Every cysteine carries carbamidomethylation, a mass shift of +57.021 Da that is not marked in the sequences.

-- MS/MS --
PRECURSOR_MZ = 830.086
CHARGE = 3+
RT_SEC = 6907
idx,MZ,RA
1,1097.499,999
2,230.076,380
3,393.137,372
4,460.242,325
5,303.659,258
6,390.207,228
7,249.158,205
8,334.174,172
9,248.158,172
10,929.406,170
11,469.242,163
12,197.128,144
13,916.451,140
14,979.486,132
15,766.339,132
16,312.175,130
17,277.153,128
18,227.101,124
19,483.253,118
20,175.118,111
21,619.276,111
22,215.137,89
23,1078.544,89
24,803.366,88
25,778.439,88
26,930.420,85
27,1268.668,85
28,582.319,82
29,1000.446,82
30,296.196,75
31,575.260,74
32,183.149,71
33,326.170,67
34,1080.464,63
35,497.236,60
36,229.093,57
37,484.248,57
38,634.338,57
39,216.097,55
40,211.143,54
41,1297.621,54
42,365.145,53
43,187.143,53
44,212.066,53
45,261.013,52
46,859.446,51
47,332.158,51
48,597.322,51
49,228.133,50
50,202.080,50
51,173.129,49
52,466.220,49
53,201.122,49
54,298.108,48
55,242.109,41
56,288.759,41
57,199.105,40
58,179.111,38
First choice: YLGYPVTNAVITVPAYFNDSQR, 99%
Mods: none
Molecular formula: C115H170N28O34
Theoretical neutral mass: 2487.2434 Da
Intensity explained: 45%
Cleavages seen: 13 of 21
Precursor neutral mass: 2487.236 Da
Termini: one end was not made by the enzyme
Residues whose order the peaks leave open: Y1-L2, P5-A9, T12-V13, N18-D19, S20-Q21
Annotated peaks: 175.118 = y1; 249.158 = a2; 277.153 = b2; 332.158 = int(PAY); 334.174 = b3; 390.207 = y3; 469.242 = a4; 483.253 = int(PVTNA); 497.236 = b4; 582.319 = int(PVTNAV); 619.276 = y5; 766.339 = y6; 929.406 = y7; 979.486 = b9; 1000.446 = y8; 1078.544 = b10; 1080.464 = y9-NH3; 1097.499 = y9; 1297.621 = y11

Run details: Species listed for the study: Caenorhabditis elegans and Homo sapiens. Proteins were proteolysed with trypsin. Precursors were fragmented using HCD; instrument: Q Exactive HF.